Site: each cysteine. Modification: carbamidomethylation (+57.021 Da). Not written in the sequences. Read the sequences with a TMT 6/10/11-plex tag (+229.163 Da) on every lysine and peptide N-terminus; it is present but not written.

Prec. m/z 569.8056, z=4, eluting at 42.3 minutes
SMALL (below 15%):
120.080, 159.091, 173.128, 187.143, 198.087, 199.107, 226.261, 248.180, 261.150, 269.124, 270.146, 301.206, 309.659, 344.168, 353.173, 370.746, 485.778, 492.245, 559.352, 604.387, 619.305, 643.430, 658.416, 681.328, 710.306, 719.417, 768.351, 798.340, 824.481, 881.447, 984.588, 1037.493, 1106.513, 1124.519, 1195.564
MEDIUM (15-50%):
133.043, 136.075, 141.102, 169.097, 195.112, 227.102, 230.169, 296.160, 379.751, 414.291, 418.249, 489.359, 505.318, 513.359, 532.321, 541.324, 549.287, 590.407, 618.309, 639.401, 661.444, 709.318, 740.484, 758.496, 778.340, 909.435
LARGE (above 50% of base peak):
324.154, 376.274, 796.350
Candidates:
* TSMCSIQSAPPEPATLK [0.99]
Modifications: only the fixed ones; Chemical formula: C92[13C]8H168N22[15N]2O31S2; Calculated mass: 2275.1958 Da; Precursor mass error: -1.1 ppm; Bonds covered: 14 of 16; Organism: Homo sapiens; Neutral mass: 2275.193 Da; Residues whose order the peaks leave open: T1-S2, P11-E12
Matched peaks:
- y(1), 376.274
- y(2), 489.359
- y(3), 590.407
- y(4), 661.444
- y(5), 758.496
- y(5)++, 379.751
- y(7), 984.588
- y(8)++, 541.324
- b(2), 418.249
- b(3), 549.287
- b(4), 709.318
- b(5), 796.350
- b(6), 909.435
- b(7), 1037.493
- b(8), 1124.519
- b(9), 1195.564
- y(4)-H2O, 643.430
- y(5)-H2O, 740.484
- y(5)-H2O++, 370.746
- y(8)-H2O++, 532.321
- b(5)-H2O, 778.340
- b(8)-H2O, 1106.513
- a(4), 681.328
- a(5), 768.351
- internal AP-CO, 141.102
- internal AP, 169.097
- internal PP, 195.112
- internal PE-CO, 199.107
- internal PE, 227.102
- internal PAT, 270.146
- internal PPE, 324.154
- internal PPEPA, 492.245
- imm C(cam), 133.043
- whole tag, 230.169

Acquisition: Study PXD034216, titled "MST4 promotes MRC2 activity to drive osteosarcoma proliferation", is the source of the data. The sample originates from Homo sapiens. Sample details: strain: SaOS-2; material: osteosarcoma cells; tmt mix: MST4 overexpression and empty vector control, three replicates each. Cleaved with trypsin. For these measurements the instrument was Orbitrap Fusion and fragmentation was done by HCD.